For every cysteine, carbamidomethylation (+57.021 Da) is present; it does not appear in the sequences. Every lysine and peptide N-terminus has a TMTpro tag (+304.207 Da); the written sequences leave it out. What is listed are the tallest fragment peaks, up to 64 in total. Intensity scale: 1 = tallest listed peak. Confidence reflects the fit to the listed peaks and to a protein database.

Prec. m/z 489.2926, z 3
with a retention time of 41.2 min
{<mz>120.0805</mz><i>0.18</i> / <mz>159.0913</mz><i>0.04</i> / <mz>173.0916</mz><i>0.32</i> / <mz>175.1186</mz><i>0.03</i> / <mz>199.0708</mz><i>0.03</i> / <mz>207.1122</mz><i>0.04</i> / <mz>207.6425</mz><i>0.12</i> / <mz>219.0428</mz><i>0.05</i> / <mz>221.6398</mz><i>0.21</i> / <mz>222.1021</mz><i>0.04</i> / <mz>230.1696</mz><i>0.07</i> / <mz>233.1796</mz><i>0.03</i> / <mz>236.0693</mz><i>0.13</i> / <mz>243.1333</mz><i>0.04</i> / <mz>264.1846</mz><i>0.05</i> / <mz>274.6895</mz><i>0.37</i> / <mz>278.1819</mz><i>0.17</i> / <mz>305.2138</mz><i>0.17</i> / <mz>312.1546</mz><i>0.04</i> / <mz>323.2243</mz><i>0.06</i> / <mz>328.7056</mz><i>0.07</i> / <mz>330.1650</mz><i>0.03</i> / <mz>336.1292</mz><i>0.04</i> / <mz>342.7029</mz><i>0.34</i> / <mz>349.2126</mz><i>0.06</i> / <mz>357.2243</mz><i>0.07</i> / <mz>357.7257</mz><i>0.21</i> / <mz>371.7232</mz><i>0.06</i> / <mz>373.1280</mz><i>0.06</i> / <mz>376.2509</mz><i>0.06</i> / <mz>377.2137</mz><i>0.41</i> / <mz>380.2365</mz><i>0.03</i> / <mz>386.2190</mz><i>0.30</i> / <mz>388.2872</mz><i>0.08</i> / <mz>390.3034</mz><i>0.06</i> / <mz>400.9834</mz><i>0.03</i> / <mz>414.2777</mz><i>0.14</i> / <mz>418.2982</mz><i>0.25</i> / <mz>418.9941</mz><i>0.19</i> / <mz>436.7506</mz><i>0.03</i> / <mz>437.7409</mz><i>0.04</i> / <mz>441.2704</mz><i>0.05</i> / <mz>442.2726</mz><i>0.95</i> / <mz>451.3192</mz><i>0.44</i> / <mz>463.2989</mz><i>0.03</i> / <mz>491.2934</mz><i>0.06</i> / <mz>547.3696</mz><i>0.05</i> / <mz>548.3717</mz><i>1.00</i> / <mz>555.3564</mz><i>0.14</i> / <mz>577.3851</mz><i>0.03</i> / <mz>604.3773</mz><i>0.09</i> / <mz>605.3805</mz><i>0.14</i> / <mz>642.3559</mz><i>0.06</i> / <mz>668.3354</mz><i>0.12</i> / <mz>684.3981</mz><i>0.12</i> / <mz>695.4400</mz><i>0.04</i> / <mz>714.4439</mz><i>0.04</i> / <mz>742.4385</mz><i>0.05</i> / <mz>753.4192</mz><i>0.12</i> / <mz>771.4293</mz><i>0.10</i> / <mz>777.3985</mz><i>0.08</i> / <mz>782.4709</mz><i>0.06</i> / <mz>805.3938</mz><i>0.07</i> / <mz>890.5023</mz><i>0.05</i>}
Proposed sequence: HLESFPK (99%)
Elemental formula: C56[13C]14H110N12[15N]4O17 | Theoretical neutral mass: 1464.8586 Da | Explained intensity: 62% | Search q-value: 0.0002 | Protein match: Small ribosomal subunit protein mS31 (MRPS31, Q92665) | Residues: 337-343 | Organism: Homo sapiens | Observed mass: 1464.856 Da
Labelled peaks:
y1: 451.3192
y2: 548.3717
y2 2+: 274.6895
y3: 695.4400
y4: 782.4709
b1: 442.2726
b1 2+: 221.6398
b2: 555.3564
b2 2+: 278.1819
b3: 684.3981
b3 2+: 342.7029
b4: 771.4293
b4 2+: 386.2190
b4-H2O: 753.4192
b4-H2O 2+: 377.2137
a1: 414.2777
int LE: 243.1333
int LES-H2O: 312.1546
int LES: 330.1650
imm F: 120.0805
intact tag: 305.2138

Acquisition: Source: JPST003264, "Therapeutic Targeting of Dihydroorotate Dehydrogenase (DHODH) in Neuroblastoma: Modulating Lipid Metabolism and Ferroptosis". The sample originates from Homo sapiens. The study tests whether the multi-kinase inhibitor Regorafenib acts through DHODH inhibition in neuroblastoma. Proteomes of SK-N-BE(2)C cells treated with Regorafenib or DMSO were compared with DHODH shRNA knockdown and LacZ control cells, three biological replicates each. All samples were multiplexed in one TMTpro 18-plex set and fractionated. Cleaved with trypsin. Note that the data were acquired on Orbitrap Fusion Lumos with HCD fragmentation.